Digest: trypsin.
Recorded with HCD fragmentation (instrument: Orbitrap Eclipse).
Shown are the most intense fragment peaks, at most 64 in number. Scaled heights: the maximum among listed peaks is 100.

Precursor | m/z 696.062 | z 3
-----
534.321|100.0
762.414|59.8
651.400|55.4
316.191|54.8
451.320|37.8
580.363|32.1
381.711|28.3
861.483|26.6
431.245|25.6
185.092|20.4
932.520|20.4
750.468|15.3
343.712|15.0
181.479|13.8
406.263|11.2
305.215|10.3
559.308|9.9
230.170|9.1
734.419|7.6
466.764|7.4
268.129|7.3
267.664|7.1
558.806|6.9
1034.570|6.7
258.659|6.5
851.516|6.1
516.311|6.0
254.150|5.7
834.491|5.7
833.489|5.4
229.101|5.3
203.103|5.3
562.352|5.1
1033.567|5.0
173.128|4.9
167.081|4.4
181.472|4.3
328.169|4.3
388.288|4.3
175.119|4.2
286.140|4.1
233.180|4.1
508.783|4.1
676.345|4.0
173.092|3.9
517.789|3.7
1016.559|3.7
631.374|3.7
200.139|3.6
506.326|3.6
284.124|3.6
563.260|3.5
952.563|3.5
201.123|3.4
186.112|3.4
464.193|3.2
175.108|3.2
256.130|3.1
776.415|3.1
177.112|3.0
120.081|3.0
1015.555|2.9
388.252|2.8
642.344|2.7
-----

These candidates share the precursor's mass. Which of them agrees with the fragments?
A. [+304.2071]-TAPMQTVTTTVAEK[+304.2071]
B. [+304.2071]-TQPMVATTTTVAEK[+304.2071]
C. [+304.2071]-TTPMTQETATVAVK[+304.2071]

Option: B; peptide: [+304.2071]-TQPMVATTTTVAEK[+304.2071].

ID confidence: very strong
Interpreted peaks: b2 = 534.321 | b4 = 762.414 | y3 = 651.400 | y1 = 451.320 | y2 = 580.363 | b5 = 861.483 | internal-TT-H2O = 185.092 | b6 = 932.520 | y4 = 750.468 | b1 = 406.263 | tag ion = 305.215 | a4 = 734.419 | y5 = 851.516 | b2-H2O = 516.311 | y5-NH3 = 834.491 | a5 = 833.489 | internal-PM = 229.101 | internal-TT = 203.103 | y2-H2O = 562.352 | b7 = 1033.567 | internal-TV-CO = 173.128 | internal-PMV = 328.169 | internal-AT = 173.092 | b7-H2O 13C = 1016.559 | b3 = 631.374 | a2 = 506.326 | y6 = 952.563 | internal-TV = 201.123 | internal-TT-CO = 175.108 | b7-H2O = 1015.555